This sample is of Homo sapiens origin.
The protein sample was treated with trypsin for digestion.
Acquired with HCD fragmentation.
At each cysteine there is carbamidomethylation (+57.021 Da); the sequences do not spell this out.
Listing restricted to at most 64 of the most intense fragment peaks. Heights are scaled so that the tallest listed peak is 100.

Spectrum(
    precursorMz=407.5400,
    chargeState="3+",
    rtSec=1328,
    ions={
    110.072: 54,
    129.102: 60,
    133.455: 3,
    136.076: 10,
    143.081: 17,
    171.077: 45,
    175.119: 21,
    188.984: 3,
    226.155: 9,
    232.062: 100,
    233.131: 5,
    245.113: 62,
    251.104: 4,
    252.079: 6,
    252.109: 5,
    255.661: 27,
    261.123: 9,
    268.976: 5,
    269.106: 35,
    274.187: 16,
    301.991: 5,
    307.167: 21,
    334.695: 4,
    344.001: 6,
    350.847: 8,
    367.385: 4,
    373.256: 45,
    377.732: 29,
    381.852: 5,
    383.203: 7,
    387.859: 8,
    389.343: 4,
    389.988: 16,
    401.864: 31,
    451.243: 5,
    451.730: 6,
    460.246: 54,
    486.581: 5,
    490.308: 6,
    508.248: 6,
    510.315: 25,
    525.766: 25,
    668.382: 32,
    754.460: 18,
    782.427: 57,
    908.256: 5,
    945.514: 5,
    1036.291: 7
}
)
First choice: (ac)-QMHNGTHVVR
Confidence in the match: high, 90%
Could also be: none
PTMs: acetylation on the N-terminus | Monoisotopic mass: 1219.5880 Da | Precursor error: +8.3 ppm | Share of listed intensity explained: 57% | Cleavages seen: 8 of 9
Peak assignments: 175.119 y1 | 274.187 y2 | 373.256 y3 | 510.315 y4 | 255.661 y4++ | 668.382 y6 | 334.695 y6++ | 782.427 y7 | 460.246 y8++ | 307.167 y8+++ | 525.766 y9++ | 350.847 y9+++ | 171.077 b1 | 383.203 y7-NH3++ | 451.243 y8-H2O++ | 451.730 y8-NH3++ | 143.081 a1 | 401.864 precursor-NH3+++ | 252.109 int. HN | 269.106 int. MH | 110.072 imm. H